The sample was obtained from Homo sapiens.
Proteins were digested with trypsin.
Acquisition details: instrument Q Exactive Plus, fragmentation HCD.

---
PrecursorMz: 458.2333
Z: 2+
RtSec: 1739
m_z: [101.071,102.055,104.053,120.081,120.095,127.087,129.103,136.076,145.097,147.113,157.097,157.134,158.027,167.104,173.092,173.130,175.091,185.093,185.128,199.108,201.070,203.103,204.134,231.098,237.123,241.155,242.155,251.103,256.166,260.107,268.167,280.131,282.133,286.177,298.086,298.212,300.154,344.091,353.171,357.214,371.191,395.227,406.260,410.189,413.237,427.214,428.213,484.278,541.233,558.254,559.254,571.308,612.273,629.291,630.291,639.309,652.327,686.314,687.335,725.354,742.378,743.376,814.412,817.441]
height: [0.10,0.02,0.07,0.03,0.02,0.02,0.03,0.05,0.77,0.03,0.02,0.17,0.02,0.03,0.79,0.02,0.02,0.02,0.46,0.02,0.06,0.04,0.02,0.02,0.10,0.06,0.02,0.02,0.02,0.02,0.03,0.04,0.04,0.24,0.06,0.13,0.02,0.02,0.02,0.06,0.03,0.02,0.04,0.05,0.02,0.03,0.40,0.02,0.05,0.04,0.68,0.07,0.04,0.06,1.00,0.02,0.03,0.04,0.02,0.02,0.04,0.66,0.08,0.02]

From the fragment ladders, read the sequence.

A neutral mass of 914.452 Da follows from the precursor at m/z 458.2333 with charge 2+.

y ions in order from the C-terminus, measured from water plus a proton (19.018):
y1 185.128: +166.110 = R(+10.01)
y2 300.154: +115.026 = D
y3 371.191: +71.037 = A
y4 428.213: +57.022 = G
y5 559.254: +131.041 = M
y6 630.291: +71.037 = A
y7 743.376: +113.085 = L/I
y8 814.412: +71.036 = A
The last y ion falls 101.05 short of MH+, which corresponds to T

From the N-terminus, the b series, with one proton (1.007) as its origin:
b2 173.092: +172.085 = a gap that could be A + T
b3 286.177: +113.085 = L/I
b4 357.214: +71.037 = A

Peptide match TALAMGADR(+10); calc. mass 914.452 Da. The steps do not tell L from I, so the letters chosen there are not shown by the ladders.

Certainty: confident
Marked peaks:
630.291	y6
173.092	b2
145.097	a2
559.254	y5
743.376	y7
185.128	y1
428.213	y4
286.177	b3
814.412	y8
104.053	imm(M)
357.214	b4
280.131	y5²⁺
371.191	y3
268.167	b3-H2O
256.166	int ALA
260.107	int AMG
300.154	y2